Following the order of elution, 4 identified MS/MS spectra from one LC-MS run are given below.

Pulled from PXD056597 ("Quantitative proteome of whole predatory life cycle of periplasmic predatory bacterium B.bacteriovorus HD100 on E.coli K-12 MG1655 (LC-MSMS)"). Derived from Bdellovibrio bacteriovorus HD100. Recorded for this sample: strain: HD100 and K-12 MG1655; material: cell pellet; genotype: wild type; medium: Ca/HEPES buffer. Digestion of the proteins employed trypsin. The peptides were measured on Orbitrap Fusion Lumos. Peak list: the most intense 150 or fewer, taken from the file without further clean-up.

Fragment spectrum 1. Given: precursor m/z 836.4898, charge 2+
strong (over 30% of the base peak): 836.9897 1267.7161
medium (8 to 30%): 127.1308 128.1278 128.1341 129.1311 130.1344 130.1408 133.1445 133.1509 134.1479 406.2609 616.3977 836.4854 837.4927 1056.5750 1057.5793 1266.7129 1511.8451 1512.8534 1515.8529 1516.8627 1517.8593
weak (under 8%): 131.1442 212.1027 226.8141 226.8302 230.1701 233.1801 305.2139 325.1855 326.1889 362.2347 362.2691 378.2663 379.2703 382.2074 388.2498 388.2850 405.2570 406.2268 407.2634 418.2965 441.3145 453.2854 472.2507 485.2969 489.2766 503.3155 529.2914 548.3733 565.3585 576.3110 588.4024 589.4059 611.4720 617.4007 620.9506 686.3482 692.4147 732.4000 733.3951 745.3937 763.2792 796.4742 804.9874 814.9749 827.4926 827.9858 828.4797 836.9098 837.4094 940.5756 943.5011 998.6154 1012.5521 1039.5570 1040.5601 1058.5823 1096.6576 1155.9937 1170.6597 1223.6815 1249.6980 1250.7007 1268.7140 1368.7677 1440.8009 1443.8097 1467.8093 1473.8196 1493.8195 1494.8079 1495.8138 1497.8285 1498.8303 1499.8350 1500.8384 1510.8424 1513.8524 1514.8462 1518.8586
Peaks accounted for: y4 = 489.2766, y5 = 576.3110, y7 = 732.4000, y10 = 1056.5750, y12 = 1266.7129, b1 = 406.2609, b2 = 503.3155, b3 = 616.3977, b5 = 827.4926, b6 = 940.5756, b8 = 1096.6576, y4-NH3 = 472.2507, y10-NH3 = 1039.5570, y12-NH3 = 1249.6980, a1 = 378.2663, a3 = 588.4024, precursor²⁺ = 836.4854, internal IPN = 325.1855, internal PNLG = 382.2074, whole tag = 305.2139, reporter = 127.1308, reporter = 128.1278, reporter = 128.1341, reporter = 129.1311, reporter = 130.1344, reporter = 130.1408, reporter = 131.1442, reporter = 133.1445, reporter = 133.1509, reporter = 134.1479, internal IPN isotope = 326.1889, a1 isotope = 379.2703, b1 isotope = 407.2634, a3 isotope = 589.4059, b3 isotope = 617.4007, y10-NH3 isotope = 1040.5601, y12-NH3 isotope = 1250.7007
Hits: {"[TMTpro]-TPIPNLGVSNTVR": "secure"}
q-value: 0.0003
Taxon: Bdellovibrio bacteriovorus
Precursor neutral mass: 1670.965 Da
Residues whose order the peaks leave open: P4-N5, G7-V8, N10-R13

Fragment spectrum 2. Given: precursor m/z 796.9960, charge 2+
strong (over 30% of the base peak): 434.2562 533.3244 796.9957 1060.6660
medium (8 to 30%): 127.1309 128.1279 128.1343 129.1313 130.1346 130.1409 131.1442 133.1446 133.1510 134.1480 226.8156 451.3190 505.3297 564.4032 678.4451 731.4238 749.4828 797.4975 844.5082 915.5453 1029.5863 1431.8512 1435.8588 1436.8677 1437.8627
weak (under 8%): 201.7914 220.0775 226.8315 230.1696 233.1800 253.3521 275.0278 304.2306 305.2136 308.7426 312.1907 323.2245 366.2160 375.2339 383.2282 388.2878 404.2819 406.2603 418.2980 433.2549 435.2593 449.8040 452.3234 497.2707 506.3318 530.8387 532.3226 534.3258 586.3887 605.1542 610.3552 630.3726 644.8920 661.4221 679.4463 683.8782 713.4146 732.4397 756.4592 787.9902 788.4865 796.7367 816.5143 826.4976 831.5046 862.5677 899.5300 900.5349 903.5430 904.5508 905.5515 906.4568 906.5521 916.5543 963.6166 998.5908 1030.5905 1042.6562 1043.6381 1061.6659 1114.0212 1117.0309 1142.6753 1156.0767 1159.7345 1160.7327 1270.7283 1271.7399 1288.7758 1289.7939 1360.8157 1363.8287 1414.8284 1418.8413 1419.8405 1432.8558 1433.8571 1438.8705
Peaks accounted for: y1 = 451.3190, y2 = 564.4032, y3 = 678.4451, y4 = 749.4828, y5 = 862.5677, y6 = 963.6166, y7 = 1060.6660, y7²⁺ = 530.8387, y8 = 1159.7345, b1 = 434.2562, b2 = 533.3244, b3 = 630.3726, b4 = 731.4238, b5 = 844.5082, b6 = 915.5453, b7 = 1029.5863, b8 = 1142.6753, y3-NH3 = 661.4221, y7-H2O = 1042.6562, y7-NH3 = 1043.6381, b4-H2O = 713.4146, b5-H2O = 826.4976, a1 = 406.2603, a2 = 505.3297, a5 = 816.5143, precursor-H2O²⁺ = 787.9902, precursor-NH3²⁺ = 788.4865, precursor²⁺ = 796.9957, internal PTI = 312.1907, internal PTIA = 383.2282, internal PTIAN = 497.2707, internal PTIANL = 610.3552, whole tag = 305.2136, reporter = 127.1309, reporter = 128.1279, reporter = 128.1343, reporter = 129.1313, reporter = 130.1346, reporter = 130.1409, reporter = 131.1442, reporter = 133.1446, reporter = 133.1510, reporter = 134.1480, b1 isotope = 435.2593, y1 isotope = 452.3234, a2 isotope = 506.3318, b2 isotope = 534.3258, y3 isotope = 679.4463, precursor²⁺ isotope = 797.4975, b6 isotope = 916.5543, b7 isotope = 1030.5905, y7 isotope = 1061.6659, y8 isotope = 1160.7327
Hits: {"[TMTpro]-EVPTIANLK[TMTpro]": "secure"}
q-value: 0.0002
Taxon: Bdellovibrio bacteriovorus
Precursor neutral mass: 1591.977 Da
Residues whose order the peaks leave open: none

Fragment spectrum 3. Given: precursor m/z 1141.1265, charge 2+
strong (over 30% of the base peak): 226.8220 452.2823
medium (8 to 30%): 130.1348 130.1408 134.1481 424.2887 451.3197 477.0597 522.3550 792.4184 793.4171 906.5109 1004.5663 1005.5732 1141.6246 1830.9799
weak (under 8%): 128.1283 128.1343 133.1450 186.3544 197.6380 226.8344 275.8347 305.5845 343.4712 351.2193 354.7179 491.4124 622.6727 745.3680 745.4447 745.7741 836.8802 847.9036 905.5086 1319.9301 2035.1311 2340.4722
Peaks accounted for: y1 = 451.3197, y2 = 522.3550, b1 = 452.2823, b4 = 792.4184, b5 = 905.5086, b6 = 1004.5663, a1 = 424.2887, reporter = 128.1283, reporter = 128.1343, reporter = 130.1348, reporter = 130.1408, reporter = 133.1450, reporter = 134.1481, b4 isotope = 793.4171, b6 isotope = 1005.5732
Hits: {"[TMTpro]-FPQDIVSWPGQEAAK[TMTpro]": "probable"}
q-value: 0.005
Taxon: Bdellovibrio bacteriovorus
Precursor neutral mass: 2280.238 Da
Residues whose order the peaks leave open: P2-D4, S7-A13

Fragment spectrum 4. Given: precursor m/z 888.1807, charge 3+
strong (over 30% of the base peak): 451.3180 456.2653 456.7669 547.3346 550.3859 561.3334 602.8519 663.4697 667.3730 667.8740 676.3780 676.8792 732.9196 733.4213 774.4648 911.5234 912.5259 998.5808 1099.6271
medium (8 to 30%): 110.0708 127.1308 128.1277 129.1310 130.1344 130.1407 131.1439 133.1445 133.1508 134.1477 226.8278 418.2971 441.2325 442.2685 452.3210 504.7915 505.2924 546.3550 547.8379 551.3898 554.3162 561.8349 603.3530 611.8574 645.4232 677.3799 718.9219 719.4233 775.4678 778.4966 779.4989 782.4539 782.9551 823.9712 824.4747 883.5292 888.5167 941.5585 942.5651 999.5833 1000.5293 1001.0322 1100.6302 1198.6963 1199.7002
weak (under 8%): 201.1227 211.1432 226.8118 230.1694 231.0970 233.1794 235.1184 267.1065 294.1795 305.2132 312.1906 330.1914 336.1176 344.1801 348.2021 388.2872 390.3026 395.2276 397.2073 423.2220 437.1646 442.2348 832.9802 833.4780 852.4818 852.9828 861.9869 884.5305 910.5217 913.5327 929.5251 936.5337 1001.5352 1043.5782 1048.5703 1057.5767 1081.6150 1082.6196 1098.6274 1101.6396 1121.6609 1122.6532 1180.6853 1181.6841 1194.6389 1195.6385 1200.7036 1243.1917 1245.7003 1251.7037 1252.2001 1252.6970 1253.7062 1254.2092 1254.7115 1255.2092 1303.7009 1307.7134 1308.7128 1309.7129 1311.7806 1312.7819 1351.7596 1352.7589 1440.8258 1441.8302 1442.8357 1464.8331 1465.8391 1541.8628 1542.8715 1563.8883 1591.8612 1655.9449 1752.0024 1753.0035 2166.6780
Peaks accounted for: y1 = 451.3180, y2 = 550.3859, y3 = 663.4697, y4 = 778.4966, y5 = 941.5585, y6 = 998.5808, y7 = 1099.6271, y8 = 1198.6963, y9 = 1311.7806, y10 = 1440.8258, y11 = 1541.8628, y13 = 1752.0024, b1 = 418.2971, b2 = 546.3550, b3 = 645.4232, b4 = 774.4648, b5 = 911.5234, b5²⁺ = 456.2653, b6²⁺ = 504.7915, b7 = 1121.6609, b7²⁺ = 561.3334, b8²⁺ = 611.8574, b9 = 1351.7596, b9²⁺ = 676.3780, b10 = 1464.8331, b10²⁺ = 732.9196, b11 = 1563.8883, b11²⁺ = 782.4539, b12²⁺ = 832.9802, b15²⁺ = 1000.5293, y7-H2O = 1081.6150, y8-H2O = 1180.6853, b8-H2O²⁺ = 602.8519, b9-H2O²⁺ = 667.3730, b12-H2O²⁺ = 823.9712, b13-H2O²⁺ = 852.4818, b16-NH3²⁺ = 1048.5703, a1 = 390.3026, a5 = 883.5292, internal VT = 201.1227, internal PI = 211.1432, internal TE = 231.0970, internal HP = 235.1184, internal EH = 267.1065, internal PIT-H2O = 294.1795, internal PIT = 312.1906, internal GYD = 336.1176, internal ITE = 344.1801, internal HPI = 348.2021, internal TGYD = 437.1646, internal PITE = 441.2325, internal PITEI = 554.3162, Imm-H = 110.0708, whole tag = 305.2132, reporter = 127.1308, reporter = 128.1277, reporter = 129.1310, reporter = 130.1344, reporter = 130.1407, reporter = 131.1439, reporter = 133.1445, reporter = 133.1508, reporter = 134.1477, internal PITE isotope = 442.2348, y1 isotope = 452.3210, b5²⁺ isotope = 456.7669, b6²⁺ isotope = 505.2924, y2 isotope = 551.3898, b7²⁺ isotope = 561.8349, b8-H2O²⁺ isotope = 603.3530, b9-H2O²⁺ isotope = 667.8740, b9²⁺ isotope = 676.8792, b9²⁺ 2nd isotope = 677.3799, b10²⁺ isotope = 733.4213, b4 isotope = 775.4678, y4 isotope = 779.4989, b11²⁺ isotope = 782.9551, b12-H2O²⁺ isotope = 824.4747, b12²⁺ isotope = 833.4780, b13-H2O²⁺ isotope = 852.9828, a5 isotope = 884.5305, b5 isotope = 912.5259, b5 2nd isotope = 913.5327, y5 isotope = 942.5651, y6 isotope = 999.5833, b15²⁺ isotope = 1001.0322, b15²⁺ 2nd isotope = 1001.5352, y7-H2O isotope = 1082.6196, y7 isotope = 1100.6302, y7 2nd isotope = 1101.6396, y8-H2O isotope = 1181.6841, y8 isotope = 1199.7002, y8 2nd isotope = 1200.7036, y9 isotope = 1312.7819, b9 isotope = 1352.7589, y10 isotope = 1441.8302, y10 2nd isotope = 1442.8357, b10 isotope = 1465.8391, y11 isotope = 1542.8715, y13 isotope = 1753.0035
Hits: {"[TMTpro]-LQVEHPITEIVTGYDLVK[TMTpro]": "secure"}
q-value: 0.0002
Taxon: Bdellovibrio bacteriovorus
Precursor neutral mass: 2661.520 Da
Residues whose order the peaks leave open: none